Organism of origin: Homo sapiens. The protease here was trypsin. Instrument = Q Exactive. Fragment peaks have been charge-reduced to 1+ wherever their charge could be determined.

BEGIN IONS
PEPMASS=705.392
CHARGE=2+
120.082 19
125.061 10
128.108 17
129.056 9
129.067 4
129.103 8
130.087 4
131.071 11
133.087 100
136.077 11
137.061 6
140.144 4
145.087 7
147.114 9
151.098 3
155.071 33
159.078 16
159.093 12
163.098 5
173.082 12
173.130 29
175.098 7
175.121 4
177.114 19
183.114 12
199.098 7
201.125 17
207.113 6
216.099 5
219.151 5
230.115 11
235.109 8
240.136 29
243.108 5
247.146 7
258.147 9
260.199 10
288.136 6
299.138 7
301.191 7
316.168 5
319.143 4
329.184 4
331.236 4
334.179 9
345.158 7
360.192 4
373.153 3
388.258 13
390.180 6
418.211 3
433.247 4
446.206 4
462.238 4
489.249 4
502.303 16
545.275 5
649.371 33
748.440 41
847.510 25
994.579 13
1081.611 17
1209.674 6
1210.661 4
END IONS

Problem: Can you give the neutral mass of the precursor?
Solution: 1408.769 Da; that is (m/z − 1.00728) times 2.

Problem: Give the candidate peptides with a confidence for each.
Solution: VTGASFVVFNGALK
Confidence: 99%
Other candidates: none close

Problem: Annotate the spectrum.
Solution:
* 120.08 = imm F
* 129.07 = internal GA
* 129.10 = y1-H2O+
* 130.09 = y1-NH3+
* 147.11 = y1+
* 159.08 = internal TG
* 173.13 = a2+
* 183.11 = b2-H2O+
* 201.13 = b2+
* 207.11 = internal SF-CO
* 216.10 = internal GAS
* 219.15 = internal FV-CO
* 230.12 = internal TGA
* 235.11 = internal SF
* 240.14 = b3-H2O+
* 247.15 = internal FV
* 258.15 = b3+
* 260.20 = y2+
* 301.19 = a4+
* 316.17 = internal SFV-H2O
* 319.14 = internal FNG
* 329.18 = b4+
* 331.24 = y3+
* 334.18 = internal SFV
* 388.26 = y4+
* 390.18 = internal FNGA
* 418.21 = internal VFNG
* 433.25 = internal SFVV
* 502.30 = y5+
* 545.28 = b6-H2O+
* 649.37 = y6+
* 748.44 = y7+
* 847.51 = y8+
* 994.58 = y9+
* 1081.61 = y10+
* 1209.67 = y12+

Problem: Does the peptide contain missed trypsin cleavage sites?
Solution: Missed sites: 0.